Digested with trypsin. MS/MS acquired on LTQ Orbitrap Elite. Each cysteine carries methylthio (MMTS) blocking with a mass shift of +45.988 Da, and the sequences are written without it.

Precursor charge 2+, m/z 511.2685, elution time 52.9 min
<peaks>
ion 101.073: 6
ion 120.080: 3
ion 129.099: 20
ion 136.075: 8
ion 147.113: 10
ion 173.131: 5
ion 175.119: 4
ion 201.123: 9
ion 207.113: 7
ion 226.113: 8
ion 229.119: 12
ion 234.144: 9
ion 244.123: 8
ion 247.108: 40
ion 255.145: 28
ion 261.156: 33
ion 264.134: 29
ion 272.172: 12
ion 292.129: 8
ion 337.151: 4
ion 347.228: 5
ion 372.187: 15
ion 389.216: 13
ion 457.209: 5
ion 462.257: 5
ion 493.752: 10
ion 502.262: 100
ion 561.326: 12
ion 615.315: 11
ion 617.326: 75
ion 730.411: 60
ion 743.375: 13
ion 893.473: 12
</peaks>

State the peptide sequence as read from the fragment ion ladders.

Precursor neutral mass is 1020.522 Da (m/z 511.2685, charge state 2+).

Take water plus a proton (19.018) as the start and read the y series from the C-terminus:
y1 147.113: +128.095 = K
y2 261.156: +114.043 = N
y3 389.216: +128.060 = Q
y5 617.326: +228.110 = possibly D + L/I, or E + V, or M + P (order not shown)
y6 730.411: +113.085 = L/I
y7 893.473: +163.062 = Y
Delta mass, final y ion to intact peptide (MH+): 128.06 = Q

Putting the steps together: QYL[228.110 Da]QNK. This is not a full sequence. Leu and Ile weigh the same, so both are written L.

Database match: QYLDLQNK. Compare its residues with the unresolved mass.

228.110 = DL (calculated 228.111)
Whole peptide: calculated 1020.524 Da, measured 1020.522.

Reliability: 95%
Annotated peaks: 101.073 a1, 136.075 imm(Y), 147.113 y1, 201.123 int LD-CO, 229.119 int LD, 261.156 y2, 264.134 a2, 292.129 b2, 372.187 y3-NH3, 389.216 y3, 502.262 prec-H2O 2+, 615.315 b5-H2O, 617.326 y5, 730.411 y6, 743.375 b6-H2O, 893.473 y7